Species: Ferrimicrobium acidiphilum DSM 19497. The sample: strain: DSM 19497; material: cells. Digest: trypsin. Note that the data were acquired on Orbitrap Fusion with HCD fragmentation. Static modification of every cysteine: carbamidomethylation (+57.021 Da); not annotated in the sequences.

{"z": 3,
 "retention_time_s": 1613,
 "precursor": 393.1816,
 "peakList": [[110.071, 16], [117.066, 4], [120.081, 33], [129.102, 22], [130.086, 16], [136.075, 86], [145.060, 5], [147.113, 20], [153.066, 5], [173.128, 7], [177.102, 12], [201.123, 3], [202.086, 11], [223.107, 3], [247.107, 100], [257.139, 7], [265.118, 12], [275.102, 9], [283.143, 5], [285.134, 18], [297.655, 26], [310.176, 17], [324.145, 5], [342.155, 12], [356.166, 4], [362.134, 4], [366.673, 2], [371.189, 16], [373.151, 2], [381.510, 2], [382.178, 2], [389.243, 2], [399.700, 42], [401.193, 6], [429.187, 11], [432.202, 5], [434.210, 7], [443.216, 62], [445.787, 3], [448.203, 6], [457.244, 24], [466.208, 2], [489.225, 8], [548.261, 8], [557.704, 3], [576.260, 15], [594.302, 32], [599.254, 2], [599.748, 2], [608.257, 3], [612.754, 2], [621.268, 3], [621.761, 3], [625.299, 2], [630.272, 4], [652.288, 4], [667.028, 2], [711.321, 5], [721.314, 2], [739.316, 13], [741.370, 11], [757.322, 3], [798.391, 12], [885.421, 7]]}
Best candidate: EYSGFHFYK
How sure: 99%
Molecular formula: C58H72N12O15
Calculated monoisotopic mass: 1176.5240 Da
Precursor mass error: -0.9 ppm
Intensity explained: 67%
Bond coverage: 7 of 8
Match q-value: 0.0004
Source protein: dTDP-glucose 4,6-dehydratase (rfbB, A0A0D8FUD2)
Location: 54-62
Taxon: Ferrimicrobium acidiphilum
Measured neutral mass: 1176.523 Da
Interpreted peaks: 110.071 (imm(H)), 117.066 (internal-SG-28), 120.081 (imm(F)), 129.102 (y1-18), 130.086 (y1-17), 136.075 (imm(Y)), 145.060 (internal-SG), 147.113 (y1), 257.139 (internal-FH-28), 265.118 (a2), 275.102 (b2-18), 285.134 (internal-FH), 297.655 (y4(2+)), 310.176 (y2), 342.155 (internal-GFH), 362.134 (b3-18), 371.189 (y5(2+)), 399.700 (y6(2+)), 429.187 (internal-SGFH), 432.202 (internal-FHF), 434.210 (y7-18(2+)), 443.216 (y7(2+)), 457.244 (y3), 489.225 (internal-GFHF), 594.302 (y4), 741.370 (y5), 798.391 (y6), 885.421 (y7)